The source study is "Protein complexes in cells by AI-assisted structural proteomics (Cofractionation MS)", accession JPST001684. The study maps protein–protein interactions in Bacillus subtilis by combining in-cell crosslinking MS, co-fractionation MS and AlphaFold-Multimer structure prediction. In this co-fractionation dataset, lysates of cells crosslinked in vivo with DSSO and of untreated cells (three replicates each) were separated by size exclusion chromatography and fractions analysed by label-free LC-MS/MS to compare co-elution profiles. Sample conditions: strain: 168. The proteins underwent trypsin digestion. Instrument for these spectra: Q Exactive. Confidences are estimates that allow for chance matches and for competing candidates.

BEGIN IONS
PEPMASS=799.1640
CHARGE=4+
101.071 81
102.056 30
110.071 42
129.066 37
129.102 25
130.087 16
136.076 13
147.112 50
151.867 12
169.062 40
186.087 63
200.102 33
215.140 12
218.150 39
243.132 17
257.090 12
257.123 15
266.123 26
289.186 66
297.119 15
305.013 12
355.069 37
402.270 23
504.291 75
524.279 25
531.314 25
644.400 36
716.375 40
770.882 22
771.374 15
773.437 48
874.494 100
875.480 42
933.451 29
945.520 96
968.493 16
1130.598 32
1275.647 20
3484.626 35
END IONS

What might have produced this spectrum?
- RYALPN(+0.98)SEVMIHQPLGGAQGQATEIEIAAK (very strong)

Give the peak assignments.
101.071 = imm. Q | 102.056 = imm. E | 110.071 = imm. H | 129.066 = internal GA | 129.102 = y1-H2O | 130.087 = y1-NH3 | 136.076 = imm. Y | 147.112 = y1 | 186.087 = internal QG | 200.102 = internal AQ | 215.140 = internal EI-CO | 218.150 = y2 | 243.132 = internal EI | 257.123 = internal GAQ | 266.123 = internal HQ | 289.186 = y3 | 402.270 = y4 | 504.291 = b4 | 524.279 = internal PLGGAQ | 531.314 = y5 | 644.400 = y6 | 716.375 = b6 | 770.882 = b13++ | 773.437 = y7 | 874.494 = y8 | 945.520 = y9 | 968.493 = b18++ | 1130.598 = y11 | 1275.647 = b11

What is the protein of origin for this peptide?
ATP-dependent Clp protease proteolytic subunit (clpP, P80244), residues 112 to 141.

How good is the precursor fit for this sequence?
+1.0 ppm, based on a calculated m/z of 799.1632.

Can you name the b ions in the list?
b4, b6, b11, b13 and b18.